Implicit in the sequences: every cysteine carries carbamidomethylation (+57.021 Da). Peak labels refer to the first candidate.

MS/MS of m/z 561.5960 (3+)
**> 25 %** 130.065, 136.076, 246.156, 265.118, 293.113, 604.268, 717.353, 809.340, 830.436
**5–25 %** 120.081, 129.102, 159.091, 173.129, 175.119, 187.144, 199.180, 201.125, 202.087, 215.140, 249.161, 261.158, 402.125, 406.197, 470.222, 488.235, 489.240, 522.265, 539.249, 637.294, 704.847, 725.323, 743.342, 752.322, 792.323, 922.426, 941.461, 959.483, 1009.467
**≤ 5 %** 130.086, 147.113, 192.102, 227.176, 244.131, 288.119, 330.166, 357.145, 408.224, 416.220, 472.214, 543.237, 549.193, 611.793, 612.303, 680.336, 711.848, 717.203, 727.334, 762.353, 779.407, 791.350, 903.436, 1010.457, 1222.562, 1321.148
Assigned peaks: 147.113 y1 +K, 261.158 y2 +N, 408.224 y3 +F, 522.265 y4 +N, 637.294 y5 +D, 752.322 y6 +D, 809.340 y7 +G, 922.426 y8 +I, 1009.467 y9 +S, 215.140 b2 +LT, 330.166 b3 +D, 488.235 b5 +AS, 129.102 y1-H2O, 130.086 y1-NH3, 244.131 y2-NH3, 792.323 y7-NH3, 470.222 b5-H2O, 743.342 b7-H2O, 187.144 a2, 288.119 internal TDA, 402.125 internal GDDN, 120.081 imm F, 159.091 imm W
Putative peptide: LTDASWSIGDDNFNK, almost certain, 99%
Molecular formula: C73H107N19O27
Precursor error: +4.6 ppm
Matched intensity: 25%
Bond coverage: 12 of 14
Source protein: Collagen type XII alpha 1 chain (Col12a1, A0A0G2KAJ7)
Protein positions: 2328-2342
Taxon: Rattus norvegicus
Precursor neutral mass: 1681.766 Da
Order not shown by the fragments: L1-T2, A4-S5

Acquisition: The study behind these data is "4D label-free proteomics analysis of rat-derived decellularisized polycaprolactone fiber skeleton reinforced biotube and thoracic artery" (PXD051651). Sample organism: Rattus norvegicus. The sample: material: decellularized polycaprolactone fiber reinforced biotube. Protease for the digest: trypsin. Which instrument and fragmentation? Orbitrap Fusion and HCD.